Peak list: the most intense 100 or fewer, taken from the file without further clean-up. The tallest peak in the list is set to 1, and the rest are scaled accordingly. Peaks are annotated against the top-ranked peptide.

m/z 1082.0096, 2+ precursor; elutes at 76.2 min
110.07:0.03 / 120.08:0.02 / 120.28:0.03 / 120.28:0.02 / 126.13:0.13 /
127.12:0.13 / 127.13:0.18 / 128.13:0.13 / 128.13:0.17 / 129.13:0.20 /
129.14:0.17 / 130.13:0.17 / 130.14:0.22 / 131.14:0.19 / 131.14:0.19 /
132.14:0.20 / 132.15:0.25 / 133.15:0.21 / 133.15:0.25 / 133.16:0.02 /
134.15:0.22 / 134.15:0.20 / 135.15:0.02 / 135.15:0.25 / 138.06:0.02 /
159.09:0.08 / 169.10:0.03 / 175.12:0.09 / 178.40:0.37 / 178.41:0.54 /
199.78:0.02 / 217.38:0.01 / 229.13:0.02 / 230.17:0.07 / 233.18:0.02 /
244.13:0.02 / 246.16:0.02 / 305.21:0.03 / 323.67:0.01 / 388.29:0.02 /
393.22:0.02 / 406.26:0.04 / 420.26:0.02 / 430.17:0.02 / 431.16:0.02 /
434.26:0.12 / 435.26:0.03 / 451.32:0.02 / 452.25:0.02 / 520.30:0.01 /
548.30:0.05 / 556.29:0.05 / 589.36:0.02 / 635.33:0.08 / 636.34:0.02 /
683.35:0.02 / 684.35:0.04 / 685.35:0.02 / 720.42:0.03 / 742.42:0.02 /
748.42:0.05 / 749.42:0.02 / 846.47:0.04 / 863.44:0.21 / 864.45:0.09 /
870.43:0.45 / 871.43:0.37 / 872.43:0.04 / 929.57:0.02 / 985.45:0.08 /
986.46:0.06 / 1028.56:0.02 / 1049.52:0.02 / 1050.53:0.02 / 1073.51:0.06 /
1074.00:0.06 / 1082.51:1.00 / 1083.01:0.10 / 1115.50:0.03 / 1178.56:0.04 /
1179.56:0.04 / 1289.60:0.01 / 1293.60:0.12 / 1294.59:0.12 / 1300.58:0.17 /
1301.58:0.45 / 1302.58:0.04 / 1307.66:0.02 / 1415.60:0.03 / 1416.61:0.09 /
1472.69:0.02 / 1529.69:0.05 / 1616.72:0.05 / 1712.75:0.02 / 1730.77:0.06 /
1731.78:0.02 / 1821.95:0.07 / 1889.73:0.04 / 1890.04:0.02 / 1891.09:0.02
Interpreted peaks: [(175.12, "y1 +R"), (246.16, "y2 +A"), (393.22, "y3 +F"), (556.29, "y4 +Y"), (684.35, "y5 +Q"), (870.43, "y6 +W"), (985.45, "y7 +D"), (1300.58, "y9 +WE"), (1415.60, "y10 +D"), (434.26, "b1 +(tmtpro)-E"), (548.30, "b2 +N"), (635.33, "b3 +S"), (748.42, "b4 +L"), (863.44, "b5 +D"), (1049.52, "b6 +W"), (1178.56, "b7 +E"), (1293.60, "b8 +D"), (229.13, "y2-NH3"), (1712.75, "y13-NH3"), (406.26, "a1"), (520.30, "a2"), (720.42, "a4"), (1073.51, "parent-NH3^2"), (430.17, "int. DWQ"), (431.16, "int. DWE"), (120.08, "Imm-F"), (159.09, "Imm-W"), (305.21, "cleaved tag"), (126.13, "reporter"), (127.12, "reporter"), (127.13, "reporter"), (128.13, "reporter"), (128.13, "reporter"), (129.13, "reporter"), (129.14, "reporter"), (130.13, "reporter"), (130.14, "reporter"), (131.14, "reporter"), (131.14, "reporter"), (132.14, "reporter"), (132.15, "reporter"), (133.15, "reporter"), (133.15, "reporter"), (133.16, "reporter"), (134.15, "reporter"), (134.15, "reporter"), (135.15, "reporter"), (135.15, "reporter"), (435.26, "b1+i"), (636.34, "b3+i"), (685.35, "y5+i"), (749.42, "b4+i"), (864.45, "b5+i"), (871.43, "y6+i"), (872.43, "y6+2i"), (986.46, "y7+i"), (1050.53, "b6+i"), (1179.56, "b7+i"), (1294.59, "b8+i")]
Candidate peptides: {"(tmtpro)-ENSLDWEDWQYFAR": 0.99}
Chemical formula: C93[13C]7H136N22[15N]2O30; Monoisotopic mass: 2162.0030 Da; Mass error: +0.8 ppm; Share of listed intensity explained: 64%; Source protein: Usherin (USH2A, O75445); Protein's organism: Homo sapiens; Measured neutral mass: 2162.005 Da

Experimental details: Sample species: Homo sapiens. Proteolytic enzyme: trypsin. Instrument used: Orbitrap Fusion Lumos. Fragmentation used: HCD.